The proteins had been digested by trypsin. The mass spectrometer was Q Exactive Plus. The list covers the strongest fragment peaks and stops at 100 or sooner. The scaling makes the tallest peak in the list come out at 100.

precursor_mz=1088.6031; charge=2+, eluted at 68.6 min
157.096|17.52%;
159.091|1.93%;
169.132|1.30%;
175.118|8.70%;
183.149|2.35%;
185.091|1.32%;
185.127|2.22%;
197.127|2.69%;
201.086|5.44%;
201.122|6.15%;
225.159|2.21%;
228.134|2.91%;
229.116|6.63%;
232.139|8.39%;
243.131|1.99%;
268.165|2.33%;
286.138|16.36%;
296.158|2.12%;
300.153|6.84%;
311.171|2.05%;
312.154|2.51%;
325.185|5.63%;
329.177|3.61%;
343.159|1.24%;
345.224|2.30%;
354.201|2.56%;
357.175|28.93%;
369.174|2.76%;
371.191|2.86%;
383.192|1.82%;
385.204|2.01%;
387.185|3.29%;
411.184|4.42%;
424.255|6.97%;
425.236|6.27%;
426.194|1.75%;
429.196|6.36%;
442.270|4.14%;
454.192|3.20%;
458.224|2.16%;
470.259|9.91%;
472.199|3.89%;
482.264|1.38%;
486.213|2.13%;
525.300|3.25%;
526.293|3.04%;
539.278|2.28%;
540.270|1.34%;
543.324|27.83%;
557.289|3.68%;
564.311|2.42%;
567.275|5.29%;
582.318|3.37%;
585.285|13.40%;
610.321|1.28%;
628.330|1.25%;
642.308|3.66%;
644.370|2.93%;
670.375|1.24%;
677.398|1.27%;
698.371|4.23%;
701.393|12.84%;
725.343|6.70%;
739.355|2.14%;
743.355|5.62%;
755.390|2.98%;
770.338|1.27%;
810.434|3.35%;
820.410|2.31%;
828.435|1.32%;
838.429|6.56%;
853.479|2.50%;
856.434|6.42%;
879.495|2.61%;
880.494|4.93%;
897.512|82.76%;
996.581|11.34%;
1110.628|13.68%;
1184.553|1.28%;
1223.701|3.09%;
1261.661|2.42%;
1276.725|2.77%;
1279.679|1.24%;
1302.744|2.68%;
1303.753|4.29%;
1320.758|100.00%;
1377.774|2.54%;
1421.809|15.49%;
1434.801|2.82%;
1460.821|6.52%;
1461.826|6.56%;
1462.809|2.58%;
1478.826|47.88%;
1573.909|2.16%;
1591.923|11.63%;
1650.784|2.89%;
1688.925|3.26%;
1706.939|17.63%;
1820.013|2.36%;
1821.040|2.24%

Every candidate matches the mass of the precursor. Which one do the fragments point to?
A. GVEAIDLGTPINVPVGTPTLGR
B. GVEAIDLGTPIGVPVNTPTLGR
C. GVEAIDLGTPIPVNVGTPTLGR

Selected: A, GVEAIDLGTPINVPVGTPTLGR.

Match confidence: very high, 99%
Fragment annotation: 157.10 = b2, 169.13 = internal VP-CO, 175.12 = y1, 185.13 = internal AI, 197.13 = internal VP, 201.09 = internal EA, 201.12 = internal VE-CO, 228.13 = internal IN, 229.12 = internal VE, 232.14 = y2, 286.14 = b3, 300.15 = internal VEA, 311.17 = internal NVP, 325.19 = internal PIN, 345.22 = y3, 357.18 = b4, 387.19 = internal DLGT, 424.26 = internal PINV, 429.20 = internal EAID, 470.26 = b5, 526.29 = y5-NH3, 543.32 = y5, 557.29 = a6, 567.28 = b6-H2O, 585.29 = b6, 644.37 = y6, 670.38 = a7, 698.37 = b7, 701.39 = y7, 755.39 = b8, 838.43 = b9-H2O, 856.43 = b9, 879.50 = y9-H2O, 897.51 = y9, 996.58 = y10, 1110.63 = y11, 1223.70 = y12, 1279.68 = b13, 1302.74 = y13-H2O, 1320.76 = y13, 1421.81 = y14, 1460.82 = y15-H2O, 1461.83 = y15-H2O M+1, 1478.83 = y15, 1573.91 = y16-H2O, 1591.92 = y16, 1688.93 = y17-H2O, 1706.94 = y17, 1820.01 = y18